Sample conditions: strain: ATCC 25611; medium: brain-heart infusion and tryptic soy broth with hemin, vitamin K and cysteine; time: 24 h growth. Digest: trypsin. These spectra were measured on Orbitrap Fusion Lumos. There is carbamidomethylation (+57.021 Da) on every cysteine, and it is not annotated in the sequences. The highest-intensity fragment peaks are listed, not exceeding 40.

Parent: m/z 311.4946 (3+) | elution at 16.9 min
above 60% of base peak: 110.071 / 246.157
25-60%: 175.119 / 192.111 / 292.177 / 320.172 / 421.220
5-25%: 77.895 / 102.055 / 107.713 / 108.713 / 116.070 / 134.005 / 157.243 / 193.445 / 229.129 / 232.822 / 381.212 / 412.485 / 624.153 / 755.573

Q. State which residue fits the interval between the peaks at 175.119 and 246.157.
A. Gap: 71.038 | Match: alanine (A) | Residue mass: 71.037

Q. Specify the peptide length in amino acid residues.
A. Number of residues: 7.

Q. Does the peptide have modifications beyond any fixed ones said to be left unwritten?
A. None.

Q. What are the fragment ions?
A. 175.119 is y1 +R, 246.157 is y2 +A, 192.111 is y3^2 +H, 320.172 is b2 +RY, 229.129 is y2-NH3, 292.177 is a2, 421.220 is a3, 102.055 is E immonium, 110.071 is H immonium

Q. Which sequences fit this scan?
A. RYETHAR [0.95]

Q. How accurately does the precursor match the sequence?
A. m/z (calc) = 311.4947; error = -0.5 ppm.

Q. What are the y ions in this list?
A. y1, y2 and y3.

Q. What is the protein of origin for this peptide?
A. DUF5689 domain-containing protein (CTM53_00355, A0AAJ3VDA0), residues 339 to 345; it is shared, with other genes numbering 13.